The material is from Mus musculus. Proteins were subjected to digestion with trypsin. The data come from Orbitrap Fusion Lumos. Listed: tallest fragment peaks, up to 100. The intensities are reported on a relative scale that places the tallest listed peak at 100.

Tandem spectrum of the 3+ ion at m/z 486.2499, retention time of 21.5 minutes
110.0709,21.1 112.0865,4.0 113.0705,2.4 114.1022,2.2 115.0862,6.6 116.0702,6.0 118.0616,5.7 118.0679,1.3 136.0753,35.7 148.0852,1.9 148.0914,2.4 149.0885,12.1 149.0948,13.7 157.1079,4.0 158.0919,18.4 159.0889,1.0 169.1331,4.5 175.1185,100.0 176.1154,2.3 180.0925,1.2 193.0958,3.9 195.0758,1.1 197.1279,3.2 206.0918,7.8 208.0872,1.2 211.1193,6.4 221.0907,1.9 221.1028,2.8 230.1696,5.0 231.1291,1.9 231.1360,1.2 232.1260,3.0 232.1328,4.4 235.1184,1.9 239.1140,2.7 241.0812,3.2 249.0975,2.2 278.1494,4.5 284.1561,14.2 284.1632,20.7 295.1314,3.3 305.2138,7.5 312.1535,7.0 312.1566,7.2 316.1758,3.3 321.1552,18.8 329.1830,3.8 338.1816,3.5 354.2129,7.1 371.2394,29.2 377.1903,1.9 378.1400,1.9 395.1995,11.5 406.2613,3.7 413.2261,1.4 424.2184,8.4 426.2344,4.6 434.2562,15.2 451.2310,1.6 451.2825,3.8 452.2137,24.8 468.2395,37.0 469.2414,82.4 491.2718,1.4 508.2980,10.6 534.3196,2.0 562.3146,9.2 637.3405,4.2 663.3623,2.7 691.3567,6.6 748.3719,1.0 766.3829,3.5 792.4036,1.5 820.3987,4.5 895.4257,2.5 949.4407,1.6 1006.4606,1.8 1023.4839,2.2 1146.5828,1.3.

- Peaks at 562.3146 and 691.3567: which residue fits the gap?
  Observed difference: 129.0421. Matching residue: glutamate (E). Residue mass: 129.0426.

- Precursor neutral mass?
  M = (m/z − 1.00728) × 3 = 1455.728 Da.

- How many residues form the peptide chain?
  Residues: 9.

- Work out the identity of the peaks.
  y1+ +R at 175.1185, y3+ +PV at 371.2394, y4+ +H at 508.2980, y5+ +E at 637.3405, y6+ +E at 766.3829, y7+ +E at 895.4257, y8+ +Q at 1023.4839, b1+ +(+304.21)-E at 434.2562, b2+ +Q at 562.3146, b3+ +E at 691.3567, b4+ +E at 820.3987, b5+ +E at 949.4407, y1-H2O+ at 157.1079, y1-NH3+ at 158.0919, y3-NH3+ at 354.2129, y4-NH3+ at 491.2718, y6-H2O+ at 748.3719, y8-NH3+ at 1006.4606, a1+ at 406.2613, a2+ at 534.3196, a3+ at 663.3623, a4+ at 792.4036, H immonium at 110.0709, R-NH3 immonium at 112.0865, whole tag at 305.2138

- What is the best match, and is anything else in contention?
  (+304.21)-EQEEEHPVR
Match confidence: 99%

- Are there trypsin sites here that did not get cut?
  It has none.

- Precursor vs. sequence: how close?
  The theoretical value, m/z 486.2499, yields a relative error of 0.0 ppm.

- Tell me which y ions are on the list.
  y1, y3, y4, y5, y6, y7 and y8.

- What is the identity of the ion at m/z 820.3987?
  m/z 820.3987 represents b4+, namely the first 4 residues (EQEE), charge 1+.